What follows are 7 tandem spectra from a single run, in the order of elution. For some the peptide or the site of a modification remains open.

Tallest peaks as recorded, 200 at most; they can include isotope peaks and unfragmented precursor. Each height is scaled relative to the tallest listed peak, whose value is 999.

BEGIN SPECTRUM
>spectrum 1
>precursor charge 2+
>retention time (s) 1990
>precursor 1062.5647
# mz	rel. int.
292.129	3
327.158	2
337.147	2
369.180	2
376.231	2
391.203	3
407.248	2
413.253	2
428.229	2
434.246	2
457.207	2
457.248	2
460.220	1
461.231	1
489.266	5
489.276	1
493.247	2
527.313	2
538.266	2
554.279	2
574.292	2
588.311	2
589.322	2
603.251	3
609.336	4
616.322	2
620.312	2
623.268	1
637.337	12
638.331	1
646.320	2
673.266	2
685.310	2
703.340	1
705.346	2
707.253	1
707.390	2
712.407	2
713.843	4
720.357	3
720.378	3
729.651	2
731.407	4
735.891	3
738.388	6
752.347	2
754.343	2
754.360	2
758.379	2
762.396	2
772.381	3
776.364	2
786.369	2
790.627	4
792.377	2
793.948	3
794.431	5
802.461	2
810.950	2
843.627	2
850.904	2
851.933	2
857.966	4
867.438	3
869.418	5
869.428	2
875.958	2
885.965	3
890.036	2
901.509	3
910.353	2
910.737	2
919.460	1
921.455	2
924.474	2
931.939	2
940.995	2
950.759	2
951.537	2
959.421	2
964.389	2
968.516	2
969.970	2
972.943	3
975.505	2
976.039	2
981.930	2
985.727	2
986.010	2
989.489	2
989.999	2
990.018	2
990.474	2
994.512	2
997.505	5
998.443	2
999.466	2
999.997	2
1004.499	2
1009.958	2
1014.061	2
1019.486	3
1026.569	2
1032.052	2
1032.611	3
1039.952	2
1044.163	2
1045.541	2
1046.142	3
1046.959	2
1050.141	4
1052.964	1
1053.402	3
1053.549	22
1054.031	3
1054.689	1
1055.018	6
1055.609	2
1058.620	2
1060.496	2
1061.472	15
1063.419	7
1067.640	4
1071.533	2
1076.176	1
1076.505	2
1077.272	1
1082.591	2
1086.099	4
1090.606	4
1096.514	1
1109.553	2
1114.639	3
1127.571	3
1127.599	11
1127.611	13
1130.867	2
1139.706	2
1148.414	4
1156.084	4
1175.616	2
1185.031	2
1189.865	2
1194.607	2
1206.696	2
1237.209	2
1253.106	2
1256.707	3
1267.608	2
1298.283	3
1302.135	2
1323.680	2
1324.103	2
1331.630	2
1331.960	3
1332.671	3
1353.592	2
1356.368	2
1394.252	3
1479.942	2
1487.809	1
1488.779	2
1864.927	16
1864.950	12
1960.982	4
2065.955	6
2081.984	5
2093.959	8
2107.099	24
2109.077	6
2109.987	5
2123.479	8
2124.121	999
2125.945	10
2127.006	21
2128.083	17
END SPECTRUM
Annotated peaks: 489.266 (y4), 731.407 (y6 +NK), 901.509 (y8 +VA), 1127.611 (y10 +PE), 1487.809 (y13 +TMK), 793.948 (y14^2+ +V), 857.966 (y15^2+ +Q), 538.266 (b4), 637.337 (b5 +V), 738.388 (b6 +T), 869.418 (b7 +M), 997.505 (b8 +K), 1864.927 (b16), 989.489 (b17^2+ +I), 735.891 (y13-17^2+), 620.312 (b5-17), 720.378 (b6-18), 1960.982 (b17-17), 609.336 (a5), 1053.549 (prec-18^2+), 1054.031 (prec-17^2+), 2124.121 (prec), 989.999 (b17^2+ isotope)
Interpretation: FVYQVTMKPEVANKNDIK (confidence 60%)

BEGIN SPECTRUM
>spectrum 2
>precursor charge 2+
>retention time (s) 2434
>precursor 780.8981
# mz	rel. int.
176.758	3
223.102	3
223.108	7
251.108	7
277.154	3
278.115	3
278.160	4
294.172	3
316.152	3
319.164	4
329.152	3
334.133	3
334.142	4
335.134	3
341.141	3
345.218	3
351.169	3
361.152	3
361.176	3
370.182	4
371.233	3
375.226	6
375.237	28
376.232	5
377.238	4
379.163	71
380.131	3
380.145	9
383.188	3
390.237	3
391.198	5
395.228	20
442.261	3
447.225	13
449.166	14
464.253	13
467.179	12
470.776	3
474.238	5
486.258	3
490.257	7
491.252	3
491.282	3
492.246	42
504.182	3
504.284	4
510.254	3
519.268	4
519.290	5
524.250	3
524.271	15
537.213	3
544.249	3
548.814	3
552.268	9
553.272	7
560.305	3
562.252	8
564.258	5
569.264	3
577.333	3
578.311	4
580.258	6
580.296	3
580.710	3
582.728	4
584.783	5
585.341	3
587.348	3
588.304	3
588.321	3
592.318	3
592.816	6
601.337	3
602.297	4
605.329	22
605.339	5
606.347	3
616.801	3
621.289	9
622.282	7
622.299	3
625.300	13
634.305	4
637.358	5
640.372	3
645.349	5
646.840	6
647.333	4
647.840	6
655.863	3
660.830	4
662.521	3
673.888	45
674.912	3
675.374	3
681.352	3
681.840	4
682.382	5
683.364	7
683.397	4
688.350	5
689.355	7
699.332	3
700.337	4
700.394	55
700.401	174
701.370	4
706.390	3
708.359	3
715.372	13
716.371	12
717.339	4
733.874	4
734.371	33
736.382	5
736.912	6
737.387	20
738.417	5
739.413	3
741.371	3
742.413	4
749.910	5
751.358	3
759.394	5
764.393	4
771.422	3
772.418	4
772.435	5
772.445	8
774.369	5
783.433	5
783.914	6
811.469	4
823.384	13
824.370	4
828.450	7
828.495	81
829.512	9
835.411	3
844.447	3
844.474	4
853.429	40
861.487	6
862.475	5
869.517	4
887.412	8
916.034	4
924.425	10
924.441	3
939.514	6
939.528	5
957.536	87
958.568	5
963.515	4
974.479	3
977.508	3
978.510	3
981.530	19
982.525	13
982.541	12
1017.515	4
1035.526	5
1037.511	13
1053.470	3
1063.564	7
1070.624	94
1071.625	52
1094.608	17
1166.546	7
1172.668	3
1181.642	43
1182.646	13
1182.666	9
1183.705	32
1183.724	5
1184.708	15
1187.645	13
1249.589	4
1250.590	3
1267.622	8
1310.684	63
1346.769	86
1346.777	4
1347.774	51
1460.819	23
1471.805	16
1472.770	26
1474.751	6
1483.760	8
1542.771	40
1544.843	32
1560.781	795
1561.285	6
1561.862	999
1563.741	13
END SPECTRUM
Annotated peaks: 395.228 (y3 +TFK), 524.271 (y4 +E), 637.358 (y5 +I), 853.429 (y7 +DT), 981.530 (y8 +K), 1094.608 (y9 +L), 1181.642 (y10 +S), 1310.684 (y11 +E), 380.145 (b3 +SYE), 467.179 (b4 +S), 580.258 (b5 +L), 708.359 (b6 +K), 823.384 (b7 +D), 924.425 (b8 +T), 1037.511 (b9 +I), 634.305 (b11^2+ +ET), 277.154 (y2-17), 963.515 (y8-18), 646.840 (y11-18^2+), 647.333 (y11-17^2+), 449.166 (b4-18), 562.252 (b5-18), 510.254 (b9-18^2+), 1249.589 (b11-18), 625.300 (b11-18^2+), 699.332 (b12-17^2+), 223.108 (a2), 552.268 (a5), 1560.781 (prec), 647.840 (y11-17^2+ isotope), 982.541 (y8 isotope), 1182.646 (y10 isotope), 1250.590 (b11-18 isotope)
Interpretation: SYESLKDTIETFK (confidence 90%)
Modified residues: none | Precursor error: +6.2 ppm | Cleavages seen: 10 of 12 | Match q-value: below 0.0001 | Order not shown by the fragments: S1-Y2, F12-K13

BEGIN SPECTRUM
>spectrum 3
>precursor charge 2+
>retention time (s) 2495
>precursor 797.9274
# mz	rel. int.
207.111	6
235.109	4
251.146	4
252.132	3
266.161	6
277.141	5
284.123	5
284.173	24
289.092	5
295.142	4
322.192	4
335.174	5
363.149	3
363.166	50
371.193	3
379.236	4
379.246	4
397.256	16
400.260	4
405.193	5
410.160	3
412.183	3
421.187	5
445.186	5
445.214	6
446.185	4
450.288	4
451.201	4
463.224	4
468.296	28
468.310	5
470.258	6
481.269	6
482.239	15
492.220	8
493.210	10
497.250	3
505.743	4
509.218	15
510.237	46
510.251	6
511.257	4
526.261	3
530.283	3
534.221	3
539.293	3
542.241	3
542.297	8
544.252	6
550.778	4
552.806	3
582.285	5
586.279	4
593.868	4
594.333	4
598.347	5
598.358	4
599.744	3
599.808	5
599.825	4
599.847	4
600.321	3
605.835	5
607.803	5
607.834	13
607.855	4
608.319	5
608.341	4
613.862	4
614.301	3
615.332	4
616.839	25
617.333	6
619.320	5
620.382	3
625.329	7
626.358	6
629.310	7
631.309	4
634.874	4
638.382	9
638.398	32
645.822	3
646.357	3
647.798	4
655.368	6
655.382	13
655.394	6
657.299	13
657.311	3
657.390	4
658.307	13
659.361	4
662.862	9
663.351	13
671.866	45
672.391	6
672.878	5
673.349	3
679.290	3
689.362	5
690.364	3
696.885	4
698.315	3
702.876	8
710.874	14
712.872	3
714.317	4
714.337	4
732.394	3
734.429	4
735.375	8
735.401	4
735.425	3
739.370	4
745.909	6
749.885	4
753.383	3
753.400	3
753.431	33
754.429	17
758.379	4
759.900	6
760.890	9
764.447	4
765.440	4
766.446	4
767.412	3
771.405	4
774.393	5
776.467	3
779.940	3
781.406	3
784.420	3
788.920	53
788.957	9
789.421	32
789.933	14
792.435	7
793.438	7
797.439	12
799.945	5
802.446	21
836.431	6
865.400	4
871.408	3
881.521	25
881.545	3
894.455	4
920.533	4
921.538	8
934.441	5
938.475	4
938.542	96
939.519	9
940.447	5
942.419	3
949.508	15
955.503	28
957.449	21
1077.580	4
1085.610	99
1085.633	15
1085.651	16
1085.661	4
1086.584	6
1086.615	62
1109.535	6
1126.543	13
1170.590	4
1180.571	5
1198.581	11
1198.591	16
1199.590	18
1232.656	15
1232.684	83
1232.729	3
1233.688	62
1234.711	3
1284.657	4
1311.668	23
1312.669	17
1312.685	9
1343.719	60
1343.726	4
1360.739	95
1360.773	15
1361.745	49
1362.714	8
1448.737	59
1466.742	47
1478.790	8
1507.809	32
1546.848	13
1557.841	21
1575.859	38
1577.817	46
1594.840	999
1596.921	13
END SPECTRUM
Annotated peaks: 284.173 (y2 +HK), 397.256 (y3 +L), 468.296 (y4 +A), 638.398 (y6 +GL), 753.431 (y7 +D), 881.521 (y8 +K), 938.542 (y9 +G), 1085.610 (y10 +F), 1232.684 (y11 +F), 616.839 (y11^2+), 1360.739 (y12 +Q), 1507.809 (y13 +F), 235.109 (b2 +SF), 363.166 (b3 +Q), 510.237 (b4 +F), 657.299 (b5 +F), 714.317 (b6 +G), 957.449 (b8 +KD), 1198.591 (b11 +GLA), 599.808 (b11^2+), 1311.668 (b12 +L), 1448.737 (b13 +H), 266.161 (y2-18), 379.246 (y3-18), 920.533 (y9-18), 607.834 (y11-18^2+), 1343.719 (y12-17), 671.866 (y12-18^2+), 492.220 (b4-18), 493.210 (b4-17), 1109.535 (b10-18), 1180.571 (b11-18), 207.111 (a2), 335.174 (a3), 482.239 (a4), 629.310 (a5), 1170.590 (a11), 788.920 (prec-18^2+), 1594.840 (prec), 295.142 (int(FF)), 608.341 (y11-18^2+ isotope), 754.429 (y7 isotope), 789.421 (prec-18^2+ isotope), 1199.590 (b11 isotope), 1233.688 (y11 isotope), 1312.669 (b12 isotope), 1361.745 (y12 isotope)
Interpretation: SFQFFGKDGLALHK (confidence 99%)
Modified residues: none | Precursor error: +6.2 ppm | Cleavages seen: 12 of 13 | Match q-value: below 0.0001 | Order not shown by the fragments: G9-L10

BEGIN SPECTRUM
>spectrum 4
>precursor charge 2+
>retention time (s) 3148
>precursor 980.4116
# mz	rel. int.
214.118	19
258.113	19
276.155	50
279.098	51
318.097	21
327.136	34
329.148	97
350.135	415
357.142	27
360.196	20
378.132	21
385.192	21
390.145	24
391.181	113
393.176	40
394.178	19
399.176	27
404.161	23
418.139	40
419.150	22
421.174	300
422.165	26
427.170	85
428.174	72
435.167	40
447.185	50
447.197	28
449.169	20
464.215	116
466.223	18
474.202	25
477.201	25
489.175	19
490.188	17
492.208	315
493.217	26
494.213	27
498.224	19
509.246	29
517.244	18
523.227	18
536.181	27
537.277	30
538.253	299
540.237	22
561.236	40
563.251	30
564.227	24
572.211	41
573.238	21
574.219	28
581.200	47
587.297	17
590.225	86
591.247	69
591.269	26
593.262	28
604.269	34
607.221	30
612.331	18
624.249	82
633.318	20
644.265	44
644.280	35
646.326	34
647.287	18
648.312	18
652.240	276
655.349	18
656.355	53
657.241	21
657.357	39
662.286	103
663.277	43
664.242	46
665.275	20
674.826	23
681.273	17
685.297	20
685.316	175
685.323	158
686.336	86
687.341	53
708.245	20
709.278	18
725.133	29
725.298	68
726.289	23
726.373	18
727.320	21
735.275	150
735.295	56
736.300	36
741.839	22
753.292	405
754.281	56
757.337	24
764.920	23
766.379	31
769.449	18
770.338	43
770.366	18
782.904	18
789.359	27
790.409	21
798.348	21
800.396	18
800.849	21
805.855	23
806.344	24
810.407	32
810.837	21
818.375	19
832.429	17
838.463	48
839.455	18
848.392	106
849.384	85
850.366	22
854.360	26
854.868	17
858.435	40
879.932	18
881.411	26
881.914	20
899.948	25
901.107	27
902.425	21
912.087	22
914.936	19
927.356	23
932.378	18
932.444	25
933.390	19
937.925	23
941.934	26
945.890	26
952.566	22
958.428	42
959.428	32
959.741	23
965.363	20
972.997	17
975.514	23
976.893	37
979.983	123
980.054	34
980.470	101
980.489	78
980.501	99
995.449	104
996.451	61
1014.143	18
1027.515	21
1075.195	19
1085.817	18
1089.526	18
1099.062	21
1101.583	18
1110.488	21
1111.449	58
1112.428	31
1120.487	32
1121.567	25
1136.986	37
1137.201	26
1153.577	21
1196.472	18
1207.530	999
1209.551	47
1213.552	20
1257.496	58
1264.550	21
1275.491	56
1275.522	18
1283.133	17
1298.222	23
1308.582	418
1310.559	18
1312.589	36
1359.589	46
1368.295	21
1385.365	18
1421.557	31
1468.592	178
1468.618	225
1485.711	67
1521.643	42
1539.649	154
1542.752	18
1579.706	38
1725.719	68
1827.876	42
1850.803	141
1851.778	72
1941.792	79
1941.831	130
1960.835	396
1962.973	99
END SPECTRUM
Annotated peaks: 276.155 (y2 +EK), 391.181 (y3 +D), 538.253 (y4 +F), 685.316 (y5 +F), 848.392 (y6 +Y), 995.449 (y7 +F), 1110.488 (y8 +D), 1207.530 (y9 +P), 604.269 (y9^2+), 1308.582 (y10 +T), 1468.618 (y11 +C[+57.0215]), 1539.649 (y12 +A), 770.338 (y12^2+), 805.855 (y13^2+ +A), 1725.719 (y14 +D), 350.135 (b3 +AYD), 421.174 (b4 +A), 492.208 (b5 +A), 652.240 (b6 +C[+57.0215]), 753.292 (b7 +T), 965.363 (b9 +PD), 1112.428 (b10 +F), 1275.491 (b11 +Y), 726.289 (y11-17^2+), 1521.643 (y12-18), 854.360 (y14-18^2+), 474.202 (b5-18), 735.275 (b7-18), 1257.496 (b11-18), 393.176 (a4), 464.215 (a5), 624.249 (a6), 725.298 (a7), 279.098 (int(YD)), 404.161 (int(AAC[+57.0215]T)), 418.139 (int(DAAC[+57.0215])), 573.238 (int(DFYF)), 394.178 (a4 isotope), 854.868 (y14-18^2+ isotope), 996.451 (y7 isotope)
Interpretation: AYDAAC[+57.0215]TPDFYFFDEK (confidence 99%)
Modified residues: carbamidomethylation on C6 | Precursor error: +2.7 ppm | Cleavages seen: 13 of 15 | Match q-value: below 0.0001 | Order not shown by the fragments: A1-Y2, E15-K16

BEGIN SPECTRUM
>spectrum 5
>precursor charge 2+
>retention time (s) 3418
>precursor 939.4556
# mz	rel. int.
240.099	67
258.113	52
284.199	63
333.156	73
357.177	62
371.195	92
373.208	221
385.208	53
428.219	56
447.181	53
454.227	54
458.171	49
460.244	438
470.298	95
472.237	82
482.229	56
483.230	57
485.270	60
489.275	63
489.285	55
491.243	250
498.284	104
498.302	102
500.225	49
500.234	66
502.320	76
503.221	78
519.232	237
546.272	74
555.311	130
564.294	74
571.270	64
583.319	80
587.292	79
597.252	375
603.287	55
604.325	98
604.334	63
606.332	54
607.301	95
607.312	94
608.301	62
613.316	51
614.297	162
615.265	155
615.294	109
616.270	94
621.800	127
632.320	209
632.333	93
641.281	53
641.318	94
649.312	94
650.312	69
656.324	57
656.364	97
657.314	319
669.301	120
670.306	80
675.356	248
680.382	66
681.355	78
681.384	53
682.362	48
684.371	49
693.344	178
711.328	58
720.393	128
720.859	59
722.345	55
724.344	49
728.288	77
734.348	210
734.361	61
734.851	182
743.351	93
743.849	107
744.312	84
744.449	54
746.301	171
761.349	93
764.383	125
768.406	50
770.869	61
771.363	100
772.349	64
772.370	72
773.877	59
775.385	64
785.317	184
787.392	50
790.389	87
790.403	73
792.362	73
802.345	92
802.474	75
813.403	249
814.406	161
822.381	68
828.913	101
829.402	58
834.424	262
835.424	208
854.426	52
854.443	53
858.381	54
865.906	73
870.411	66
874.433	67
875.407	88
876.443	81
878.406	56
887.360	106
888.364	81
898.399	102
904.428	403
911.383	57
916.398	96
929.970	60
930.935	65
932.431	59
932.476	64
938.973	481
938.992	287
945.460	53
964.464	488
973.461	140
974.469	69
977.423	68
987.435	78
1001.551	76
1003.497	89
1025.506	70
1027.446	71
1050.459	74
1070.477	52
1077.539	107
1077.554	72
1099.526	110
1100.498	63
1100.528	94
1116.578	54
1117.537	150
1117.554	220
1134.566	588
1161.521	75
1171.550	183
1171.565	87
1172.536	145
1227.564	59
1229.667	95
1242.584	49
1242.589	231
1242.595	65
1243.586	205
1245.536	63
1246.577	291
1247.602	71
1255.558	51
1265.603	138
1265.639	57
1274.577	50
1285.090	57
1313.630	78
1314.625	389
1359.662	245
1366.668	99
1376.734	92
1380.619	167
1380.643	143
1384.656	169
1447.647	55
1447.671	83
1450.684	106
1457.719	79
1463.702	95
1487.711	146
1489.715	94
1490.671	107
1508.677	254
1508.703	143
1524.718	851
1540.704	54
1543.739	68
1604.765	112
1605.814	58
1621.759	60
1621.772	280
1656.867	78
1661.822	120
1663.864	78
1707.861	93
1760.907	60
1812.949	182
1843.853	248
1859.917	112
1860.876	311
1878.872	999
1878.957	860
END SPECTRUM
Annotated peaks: 489.275 (y4), 675.356 (y5 +W), 790.389 (y6 +D), 904.428 (y7 +N), 1003.497 (y8 +V), 1117.537 (y9 +N), 1246.577 (y10 +E), 1359.662 (y11 +L), 865.906 (y14^2+ +ANW), 333.156 (b3 +FAN), 519.232 (b4 +W), 632.320 (b5 +L), 875.407 (b7 +EN), 1099.526 (y9-18), 1100.498 (y9-17), 743.351 (b6-18), 858.381 (b7-17), 491.243 (a4), 604.325 (a5), 930.935 (prec-17^2+), 1100.528 (y9-18 isotope)
Interpretation: FANWLENVNDWNLSR (confidence 90%)
Modified residues: none | Precursor error: +5.9 ppm | Cleavages seen: 10 of 14 | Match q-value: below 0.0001 | Protein match: Isoleucine--tRNA ligase (ileS, A0A3M7TE46) | Order not shown by the fragments: A2-N3, N12-R15
Likely also present: EQLQDMGLEDLFSPEK/2 at m/z 939.94, with 371.195 (b3), 373.208 (y3), 607.312 (y5), 720.393 (y6), 835.424 (y7), 964.464 (y8), 1077.539 (y9), 1134.566 (y10), 1265.603 (y11), 1621.772 (y14)

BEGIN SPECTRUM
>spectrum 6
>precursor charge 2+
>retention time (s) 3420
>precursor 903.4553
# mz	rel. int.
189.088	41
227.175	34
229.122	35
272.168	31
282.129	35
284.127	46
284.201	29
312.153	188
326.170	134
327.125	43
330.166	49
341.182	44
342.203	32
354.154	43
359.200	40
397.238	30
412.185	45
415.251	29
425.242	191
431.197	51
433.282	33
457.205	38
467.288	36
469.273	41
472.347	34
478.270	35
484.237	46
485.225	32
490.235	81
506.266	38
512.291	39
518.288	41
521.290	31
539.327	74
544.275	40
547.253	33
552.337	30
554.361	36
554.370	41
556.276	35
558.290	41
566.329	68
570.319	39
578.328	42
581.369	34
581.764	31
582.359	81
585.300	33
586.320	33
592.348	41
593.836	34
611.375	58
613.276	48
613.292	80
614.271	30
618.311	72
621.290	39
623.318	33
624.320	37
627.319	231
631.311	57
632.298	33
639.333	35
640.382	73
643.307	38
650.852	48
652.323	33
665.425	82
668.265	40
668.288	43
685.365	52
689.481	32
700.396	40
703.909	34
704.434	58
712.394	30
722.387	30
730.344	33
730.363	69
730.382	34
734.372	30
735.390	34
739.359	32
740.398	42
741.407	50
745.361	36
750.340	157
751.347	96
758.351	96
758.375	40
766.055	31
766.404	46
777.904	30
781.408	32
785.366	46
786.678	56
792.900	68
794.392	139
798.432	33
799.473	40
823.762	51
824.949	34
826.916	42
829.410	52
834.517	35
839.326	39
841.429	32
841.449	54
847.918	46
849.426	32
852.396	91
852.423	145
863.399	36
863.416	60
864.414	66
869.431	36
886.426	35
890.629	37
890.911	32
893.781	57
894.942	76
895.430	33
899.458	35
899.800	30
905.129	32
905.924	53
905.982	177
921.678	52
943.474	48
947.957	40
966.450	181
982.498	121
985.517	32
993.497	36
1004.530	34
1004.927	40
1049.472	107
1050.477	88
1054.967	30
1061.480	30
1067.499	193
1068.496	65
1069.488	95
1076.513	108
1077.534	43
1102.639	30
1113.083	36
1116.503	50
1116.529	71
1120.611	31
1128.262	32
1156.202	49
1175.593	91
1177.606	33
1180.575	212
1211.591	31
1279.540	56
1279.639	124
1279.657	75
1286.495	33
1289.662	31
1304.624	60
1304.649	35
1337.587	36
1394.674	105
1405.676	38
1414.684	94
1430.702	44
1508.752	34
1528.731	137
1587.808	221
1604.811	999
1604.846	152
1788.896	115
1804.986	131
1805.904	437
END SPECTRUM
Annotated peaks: 506.266 (y4), 621.290 (y5 +D), 750.340 (y6 +E), 863.416 (y7 +L), 1076.513 (y9 +NV), 1175.593 (y10 +V), 1304.624 (y11 +E), 1405.676 (y12 +T), 330.166 (b3 +DTL), 730.363 (b7), 943.474 (b9 +NV), 341.182 (y3-18), 730.344 (y13-17^2+), 312.153 (b3-18), 484.237 (b5-18), 613.276 (b6-18), 189.088 (a2), 894.942 (prec-17^2+), 751.347 (y6 isotope), 864.414 (y7 isotope)
Interpretation: DTLATEVNVLEDFDPK (confidence 90%)
Modified residues: none | Precursor error: +12.7 ppm | Cleavages seen: 9 of 15 | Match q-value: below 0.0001 | Protein match: Sugar kinase (D1632_14255, A0A3M7LBB5) | Order not shown by the fragments: D1-L3, N8-V9, F13-K16

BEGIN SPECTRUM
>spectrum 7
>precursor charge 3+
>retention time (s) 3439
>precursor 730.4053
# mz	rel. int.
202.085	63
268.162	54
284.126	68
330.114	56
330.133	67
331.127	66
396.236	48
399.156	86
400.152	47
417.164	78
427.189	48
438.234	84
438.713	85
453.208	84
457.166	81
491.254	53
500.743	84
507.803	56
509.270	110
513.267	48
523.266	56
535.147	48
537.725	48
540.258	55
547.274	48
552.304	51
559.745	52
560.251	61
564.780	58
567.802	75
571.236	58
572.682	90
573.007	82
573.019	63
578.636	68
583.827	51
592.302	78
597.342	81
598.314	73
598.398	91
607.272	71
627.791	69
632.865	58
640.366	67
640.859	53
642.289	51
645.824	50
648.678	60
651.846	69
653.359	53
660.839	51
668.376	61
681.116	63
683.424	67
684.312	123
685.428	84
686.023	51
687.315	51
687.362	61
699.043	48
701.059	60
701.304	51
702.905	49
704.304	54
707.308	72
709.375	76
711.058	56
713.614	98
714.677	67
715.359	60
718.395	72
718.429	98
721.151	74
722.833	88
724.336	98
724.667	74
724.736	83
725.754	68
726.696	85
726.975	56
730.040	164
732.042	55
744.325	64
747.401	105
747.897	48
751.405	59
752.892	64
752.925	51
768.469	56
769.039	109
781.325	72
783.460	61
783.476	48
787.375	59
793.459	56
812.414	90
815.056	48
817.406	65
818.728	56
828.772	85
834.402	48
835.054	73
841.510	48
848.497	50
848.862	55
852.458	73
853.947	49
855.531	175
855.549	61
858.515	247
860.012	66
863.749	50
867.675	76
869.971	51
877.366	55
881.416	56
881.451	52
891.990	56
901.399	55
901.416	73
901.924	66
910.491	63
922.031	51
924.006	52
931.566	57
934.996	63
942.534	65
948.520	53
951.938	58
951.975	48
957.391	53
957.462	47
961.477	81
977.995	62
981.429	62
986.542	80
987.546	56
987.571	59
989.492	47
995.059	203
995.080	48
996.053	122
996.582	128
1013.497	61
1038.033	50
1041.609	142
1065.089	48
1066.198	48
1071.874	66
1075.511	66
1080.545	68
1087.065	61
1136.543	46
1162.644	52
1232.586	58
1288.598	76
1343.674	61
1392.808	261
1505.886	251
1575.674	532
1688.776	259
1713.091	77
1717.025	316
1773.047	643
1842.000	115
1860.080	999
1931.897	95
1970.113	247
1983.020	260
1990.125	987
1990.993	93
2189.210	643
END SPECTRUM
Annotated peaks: 598.398 (y6), 685.428 (y7 +S), 855.531 (y9 +GL), 1041.609 (y10 +W), 640.366 (y12^2+ +TH), 1392.808 (y13 +I), 1505.886 (y14 +L), 858.515 (y16^2+ +PL), 1773.047 (y17 +G), 1860.080 (y18 +S), 995.059 (y19^2+ +E), 330.133 (b3 +AEE), 417.164 (b4 +S), 571.236 (b6 +GP), 684.312 (b7 +L), 910.491 (b9 +LI), 752.892 (b14^2+), 922.031 (y18-17^2+), 986.542 (y19-17^2+), 399.156 (b4-18), 687.362 (b13-18^2+), 724.736 (prec-17^3+), 2189.210 (prec)
Interpretation: AEESGPLLITHWGLSGPAILK (confidence 99%)
Modified residues: none | Precursor error: +2.2 ppm | Cleavages seen: 12 of 20 | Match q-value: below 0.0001 | Protein match: NAD(P)/FAD-dependent oxidoreductase (D1632_02530, A0A3M7LFB2) | Order not shown by the fragments: A1-E2, T10-H11, G13-L14, G16-K21

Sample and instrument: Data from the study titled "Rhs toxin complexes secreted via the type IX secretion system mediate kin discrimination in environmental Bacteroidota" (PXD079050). The sample under study is from Chryseobacterium nematophagum. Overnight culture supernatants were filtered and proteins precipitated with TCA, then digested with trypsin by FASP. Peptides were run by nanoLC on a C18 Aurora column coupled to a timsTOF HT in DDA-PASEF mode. Experimental condition: material: culture supernatant (secreted proteins); time: overnight culture; extract: TCA precipitation. Protease: trypsin. MS used: timsTOF HT.